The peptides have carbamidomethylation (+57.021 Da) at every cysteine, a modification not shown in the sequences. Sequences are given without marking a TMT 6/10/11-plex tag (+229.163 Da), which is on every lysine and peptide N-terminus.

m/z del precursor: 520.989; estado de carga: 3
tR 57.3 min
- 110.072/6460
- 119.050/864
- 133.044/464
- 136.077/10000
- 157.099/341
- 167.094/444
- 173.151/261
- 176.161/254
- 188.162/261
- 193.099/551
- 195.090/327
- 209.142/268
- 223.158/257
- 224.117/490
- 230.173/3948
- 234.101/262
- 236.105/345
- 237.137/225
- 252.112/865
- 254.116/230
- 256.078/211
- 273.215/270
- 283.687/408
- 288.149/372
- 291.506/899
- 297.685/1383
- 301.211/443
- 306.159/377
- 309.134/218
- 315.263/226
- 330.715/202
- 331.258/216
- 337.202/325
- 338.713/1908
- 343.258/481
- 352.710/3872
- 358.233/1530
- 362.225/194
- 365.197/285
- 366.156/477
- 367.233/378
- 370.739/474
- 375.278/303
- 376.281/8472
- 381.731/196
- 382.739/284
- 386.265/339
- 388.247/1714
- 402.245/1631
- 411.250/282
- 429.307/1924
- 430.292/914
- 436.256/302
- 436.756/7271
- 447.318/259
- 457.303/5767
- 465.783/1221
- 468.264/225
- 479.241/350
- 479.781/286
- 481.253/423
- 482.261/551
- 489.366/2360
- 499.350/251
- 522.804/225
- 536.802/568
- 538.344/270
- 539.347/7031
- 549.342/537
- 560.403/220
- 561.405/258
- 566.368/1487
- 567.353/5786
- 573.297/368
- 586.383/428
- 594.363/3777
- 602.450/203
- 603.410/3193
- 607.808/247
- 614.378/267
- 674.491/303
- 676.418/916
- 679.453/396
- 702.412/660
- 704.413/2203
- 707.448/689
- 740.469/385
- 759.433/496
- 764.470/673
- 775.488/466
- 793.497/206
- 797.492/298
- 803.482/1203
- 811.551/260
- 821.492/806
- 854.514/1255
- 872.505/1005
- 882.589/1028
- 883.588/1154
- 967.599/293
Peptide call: AGVHIGGHNIK [99%]
PTMs: only the fixed ones | Intensity explained: 45% | Bonds covered: 10 of 10 | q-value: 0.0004 | Observed mass: 1559.945 Da
Labelled peaks: 110.072 [H immonium]; 230.173 [tag ion]; 252.112 [int(GGH)]; 273.215 [a1]; 297.685 [b4²⁺]; 301.211 [b1]; 309.134 [int(GHN)]; 358.233 [b2]; 362.225 [y4-NH3²⁺]; 365.197 [int(HNI)]; 366.156 [int(GGHN)]; 370.739 [y4²⁺]; 376.281 [y1]; 382.739 [b6²⁺]; 402.245 [b7-H2O²⁺]; 411.250 [b7²⁺]; 429.307 [a3]; 457.303 [b3]; 479.781 [b8²⁺]; 489.366 [y2]; 536.802 [b9²⁺]; 566.368 [a4]; 586.383 [y3-NH3]; 594.363 [b4]; 603.410 [y3]; 679.453 [a5]; 707.448 [b5]; 740.469 [y4]; 764.470 [b6]; 793.497 [a7]; 797.492 [y5]; 803.482 [b7-H2O]; 821.492 [b7]; 854.514 [y6]; 967.599 [y7]

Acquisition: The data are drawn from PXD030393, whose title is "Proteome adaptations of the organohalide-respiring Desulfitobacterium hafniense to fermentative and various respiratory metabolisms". The sample under study is from Desulfitobacterium hafniense DCB-2. Recorded for this sample: strain: DCB-2; material: cells; extract: OFF-Gel peptide fraction; fraction: 12. Proteolysis: trypsin. Spectra were acquired by HCD fragmentation; the instrument was Orbitrap Fusion Lumos.